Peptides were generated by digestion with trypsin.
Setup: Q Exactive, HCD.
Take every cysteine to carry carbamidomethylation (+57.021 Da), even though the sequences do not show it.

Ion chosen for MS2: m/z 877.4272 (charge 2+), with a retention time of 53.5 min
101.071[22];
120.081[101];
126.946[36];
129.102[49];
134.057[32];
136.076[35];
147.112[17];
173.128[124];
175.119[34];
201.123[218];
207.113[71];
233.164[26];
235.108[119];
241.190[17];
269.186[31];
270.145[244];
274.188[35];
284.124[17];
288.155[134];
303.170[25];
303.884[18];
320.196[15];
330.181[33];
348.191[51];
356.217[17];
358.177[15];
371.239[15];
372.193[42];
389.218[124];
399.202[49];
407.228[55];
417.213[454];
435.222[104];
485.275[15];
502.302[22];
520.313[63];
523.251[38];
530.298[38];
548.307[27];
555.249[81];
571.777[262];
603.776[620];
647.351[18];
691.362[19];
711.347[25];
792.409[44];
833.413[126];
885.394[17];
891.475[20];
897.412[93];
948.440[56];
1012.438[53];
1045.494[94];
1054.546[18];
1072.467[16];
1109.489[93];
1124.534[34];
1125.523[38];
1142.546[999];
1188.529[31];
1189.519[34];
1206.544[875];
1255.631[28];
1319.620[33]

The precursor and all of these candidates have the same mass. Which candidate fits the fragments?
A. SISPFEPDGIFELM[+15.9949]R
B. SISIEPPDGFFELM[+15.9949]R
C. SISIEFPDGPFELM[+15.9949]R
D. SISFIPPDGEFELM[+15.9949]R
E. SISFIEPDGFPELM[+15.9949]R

Answer: D (SISFIPPDGEFELM[+15.9949]R). b and y ions with a match: 5 for A, 5 for B, 5 for C, 13 for D and 8 for E.

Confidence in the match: almost certain
Peaks accounted for: 175.119 [y1 +R], 711.347 [y5], 897.412 [y7 +GE], 1012.438 [y8 +D], 1109.489 [y9 +P], 555.249 [y9++], 1206.544 [y10 +P], 603.776 [y10++], 201.123 [b2 +SI], 288.155 [b3 +S], 435.222 [b4 +F], 548.307 [b5 +I], 1319.620 [b12], 371.239 [y3-CH4SO], 647.351 [y5-CH4SO], 833.413 [y7-CH4SO], 948.440 [y8-CH4SO], 1045.494 [y9-CH4SO], 523.251 [y9-CH4SO++], 1142.546 [y10-CH4SO], 1188.529 [y10-H2O], 1189.519 [y10-NH3], 571.777 [y10-CH4SO++], 1255.631 [y11-CH4SO], 270.145 [b3-H2O], 417.213 [b4-H2O], 530.298 [b5-H2O], 173.128 [a2], 407.228 [a4], 520.313 [a5], 207.113 [int(SF-CO)], 235.108 [int(SF)], 330.181 [int(ISF-H2O)], 348.191 [int(ISF)], 120.081 [F immonium]